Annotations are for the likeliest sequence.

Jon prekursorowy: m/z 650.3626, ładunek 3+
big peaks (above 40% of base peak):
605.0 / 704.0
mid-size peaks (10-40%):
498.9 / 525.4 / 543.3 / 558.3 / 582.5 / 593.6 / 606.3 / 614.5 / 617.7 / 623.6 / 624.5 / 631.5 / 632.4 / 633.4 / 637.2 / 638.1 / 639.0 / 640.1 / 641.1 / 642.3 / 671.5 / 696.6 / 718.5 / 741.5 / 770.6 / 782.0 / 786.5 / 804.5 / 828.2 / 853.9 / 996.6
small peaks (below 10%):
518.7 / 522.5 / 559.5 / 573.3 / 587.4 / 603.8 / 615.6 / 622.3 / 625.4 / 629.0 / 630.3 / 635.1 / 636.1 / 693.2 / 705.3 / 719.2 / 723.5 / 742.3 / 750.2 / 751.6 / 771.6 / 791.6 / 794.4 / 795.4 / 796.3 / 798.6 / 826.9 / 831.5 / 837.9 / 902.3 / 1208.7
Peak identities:
- y5, 558.3
- y6, 671.5
- y7, 770.6
- y9, 996.6
- y9 2+, 498.9
- y11, 1208.7
- y11 2+, 605.0
- y13 2+, 704.0
- y15 2+, 782.0
- y16 2+, 831.5
- b6, 543.3
- b8, 741.5
- b14 2+, 696.6
- b18 2+, 902.3
- b7-H2O, 624.5
- b8-H2O, 723.5
- a7, 614.5
- y5 isotope, 559.5
- b7-H2O isotope, 625.4
- y7 isotope, 771.6
Candidate peptides:
1. SSLVGVVVPDPEVLPGWAK, probability 99%
PTMs: none; Elemental formula: C91H145N21O26; Error: -0.5 ppm; Cleavages seen: 9 of 18; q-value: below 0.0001; Precursor neutral mass: 1948.066 Da

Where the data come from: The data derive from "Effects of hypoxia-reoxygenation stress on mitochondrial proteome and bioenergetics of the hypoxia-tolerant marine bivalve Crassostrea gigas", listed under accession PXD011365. The sample derives from Magallana gigas. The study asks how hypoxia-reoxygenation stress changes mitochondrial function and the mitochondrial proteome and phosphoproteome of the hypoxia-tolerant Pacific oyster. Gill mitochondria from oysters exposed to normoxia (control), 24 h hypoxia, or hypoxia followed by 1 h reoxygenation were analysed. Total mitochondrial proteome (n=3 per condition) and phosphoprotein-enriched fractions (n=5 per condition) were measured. Sample conditions: material: gill mitochondria; extract: phosphoprotein-enriched mitochondrial proteins. The peptides come from proteins digested with trypsin. Low-resolution MS/MS; allow 0.5 m/z on fragment masses.